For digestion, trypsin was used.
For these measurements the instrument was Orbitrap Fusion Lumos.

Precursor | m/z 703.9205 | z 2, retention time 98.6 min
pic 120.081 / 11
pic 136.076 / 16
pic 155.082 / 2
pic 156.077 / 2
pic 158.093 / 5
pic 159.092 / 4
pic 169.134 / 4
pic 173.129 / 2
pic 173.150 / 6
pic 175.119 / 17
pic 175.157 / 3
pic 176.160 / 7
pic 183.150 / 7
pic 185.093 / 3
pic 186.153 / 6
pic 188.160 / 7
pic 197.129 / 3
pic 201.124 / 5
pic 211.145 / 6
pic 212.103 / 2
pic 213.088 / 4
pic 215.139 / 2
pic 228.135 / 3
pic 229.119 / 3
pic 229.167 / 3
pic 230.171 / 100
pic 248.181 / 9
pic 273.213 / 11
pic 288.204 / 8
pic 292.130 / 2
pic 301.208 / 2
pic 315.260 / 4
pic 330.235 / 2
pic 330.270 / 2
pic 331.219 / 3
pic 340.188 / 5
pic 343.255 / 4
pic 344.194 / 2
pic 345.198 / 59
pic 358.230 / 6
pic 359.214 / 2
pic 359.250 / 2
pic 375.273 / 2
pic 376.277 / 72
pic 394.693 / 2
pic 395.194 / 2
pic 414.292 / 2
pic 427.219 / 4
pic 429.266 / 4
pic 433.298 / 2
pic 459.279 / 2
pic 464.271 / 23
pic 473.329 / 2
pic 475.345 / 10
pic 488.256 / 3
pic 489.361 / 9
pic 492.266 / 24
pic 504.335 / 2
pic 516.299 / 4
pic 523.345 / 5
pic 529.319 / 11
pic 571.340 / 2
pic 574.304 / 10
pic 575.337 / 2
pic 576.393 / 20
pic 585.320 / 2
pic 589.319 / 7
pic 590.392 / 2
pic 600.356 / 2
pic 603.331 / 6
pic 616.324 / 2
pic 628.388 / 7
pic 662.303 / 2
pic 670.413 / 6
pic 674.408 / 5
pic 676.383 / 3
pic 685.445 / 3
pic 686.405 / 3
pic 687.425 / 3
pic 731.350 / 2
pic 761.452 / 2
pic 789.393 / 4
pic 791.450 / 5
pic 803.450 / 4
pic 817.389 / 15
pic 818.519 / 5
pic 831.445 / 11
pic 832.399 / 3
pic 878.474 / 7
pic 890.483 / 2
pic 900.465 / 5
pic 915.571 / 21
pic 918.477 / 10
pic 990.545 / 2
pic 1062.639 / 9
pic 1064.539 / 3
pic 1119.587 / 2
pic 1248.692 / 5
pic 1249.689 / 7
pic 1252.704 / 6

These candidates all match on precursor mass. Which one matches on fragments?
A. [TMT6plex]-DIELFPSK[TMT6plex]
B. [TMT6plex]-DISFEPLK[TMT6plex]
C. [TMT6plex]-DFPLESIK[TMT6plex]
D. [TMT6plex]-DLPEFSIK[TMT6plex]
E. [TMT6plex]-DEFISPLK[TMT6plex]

Choice C ([TMT6plex]-DFPLESIK[TMT6plex]). In terms of matched b and y ions, the counts are 3 for A, 6 for B, 11 for C, 7 for D and 5 for E.

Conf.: 99%
Explained peaks:
* 120.081 = Imm-F
* 230.171 = tag ion
* 340.188 = internal PLE
* 345.198 = b1
* 359.250 = y1-NH3
* 376.277 = y1
* 427.219 = internal PLES
* 464.271 = a2
* 489.361 = y2
* 492.266 = b2
* 576.393 = y3
* 589.319 = b3
* 687.425 = y4-H2O
* 803.450 = a5
* 818.519 = y5
* 831.445 = b5
* 890.483 = a6
* 900.465 = b6-H2O
* 915.571 = y6
* 918.477 = b6
* 1062.639 = y7
Probably mixed in: [TMT6plex]-LADVYQAELR/2 at m/z 703.90, with y1 175.119, y2 288.204, b2 414.292, b3 529.319, b4 628.388, b5 791.450, y7 878.474, b7 990.545, y9 1064.539, b8 1119.587